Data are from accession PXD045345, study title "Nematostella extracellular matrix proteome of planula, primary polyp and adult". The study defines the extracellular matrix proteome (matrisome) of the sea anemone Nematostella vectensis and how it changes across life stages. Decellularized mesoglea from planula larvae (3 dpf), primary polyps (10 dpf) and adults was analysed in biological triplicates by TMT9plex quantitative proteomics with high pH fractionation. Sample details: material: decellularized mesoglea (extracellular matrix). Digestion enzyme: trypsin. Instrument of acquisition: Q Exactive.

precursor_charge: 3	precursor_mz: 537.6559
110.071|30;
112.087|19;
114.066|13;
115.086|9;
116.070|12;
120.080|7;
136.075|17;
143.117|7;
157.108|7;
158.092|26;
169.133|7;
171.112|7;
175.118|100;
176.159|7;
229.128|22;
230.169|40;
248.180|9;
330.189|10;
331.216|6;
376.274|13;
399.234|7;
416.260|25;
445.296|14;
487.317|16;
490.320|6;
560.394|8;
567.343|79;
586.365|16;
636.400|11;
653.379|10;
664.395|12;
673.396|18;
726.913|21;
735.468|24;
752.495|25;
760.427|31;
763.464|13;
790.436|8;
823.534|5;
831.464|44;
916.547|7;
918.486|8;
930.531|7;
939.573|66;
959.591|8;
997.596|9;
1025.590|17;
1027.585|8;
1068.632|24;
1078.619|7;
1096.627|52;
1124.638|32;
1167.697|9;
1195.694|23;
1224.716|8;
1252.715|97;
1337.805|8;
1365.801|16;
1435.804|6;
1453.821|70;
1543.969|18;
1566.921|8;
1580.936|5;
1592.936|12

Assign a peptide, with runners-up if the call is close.
(+229.16)-TRPPVASSAVGLAR
Match probability: 0.99

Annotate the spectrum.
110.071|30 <unknown>;
112.087|19 <R-NH3 immonium>;
114.066|13 <unknown>;
115.086|9 <unknown>;
116.070|12 <unknown>;
120.080|7 <unknown>;
136.075|17 <unknown>;
143.117|7 <int. VA-CO>;
157.108|7 <y1-H2O>;
158.092|26 <y1-NH3>;
169.133|7 <unknown>;
171.112|7 <int. VA>;
175.118|100 <y1>;
176.159|7 <unknown>;
229.128|22 <y2-NH3>;
230.169|40 <tag ion>;
248.180|9 <unknown>;
330.189|10 <unknown>;
331.216|6 <b1>;
376.274|13 <unknown>;
399.234|7 <y4-NH3>;
416.260|25 <y4>;
445.296|14 <unknown>;
487.317|16 <b2>;
490.320|6 <unknown>;
560.394|8 <unknown>;
567.343|79 <b3-NH3>;
586.365|16 <y6>;
636.400|11 <unknown>;
653.379|10 <unknown>;
664.395|12 <b4-NH3>;
673.396|18 <y7>;
726.913|21 <unknown>;
735.468|24 <unknown>;
752.495|25 <unknown>;
760.427|31 <y8>;
763.464|13 <b5-NH3>;
790.436|8 <unknown>;
823.534|5 <unknown>;
831.464|44 <y9>;
916.547|7 <unknown>;
918.486|8 <unknown>;
930.531|7 <y10>;
939.573|66 <unknown>;
959.591|8 <unknown>;
997.596|9 <a8>;
1025.590|17 <b8>;
1027.585|8 <y11>;
1068.632|24 <a9>;
1078.619|7 <b9-H2O>;
1096.627|52 <b9>;
1124.638|32 <y12>;
1167.697|9 <a10>;
1195.694|23 <b10>;
1224.716|8 <a11>;
1252.715|97 <b11>;
1337.805|8 <a12>;
1365.801|16 <b12>;
1435.804|6 <unknown>;
1453.821|70 <unknown>;
1543.969|18 <unknown>;
1566.921|8 <unknown>;
1580.936|5 <unknown>;
1592.936|12 <unknown>

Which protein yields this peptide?
Medium-chain specific acyl-CoA dehydrogenase, mitochondrial (NEMVEDRAFT_v1g125111, A7SNP7), residues 247 to 260.

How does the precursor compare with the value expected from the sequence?
Theoretical m/z = 537.6562, thus error = -0.5 ppm.

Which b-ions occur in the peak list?
b1, b2, b8, b9, b10, b11 and b12.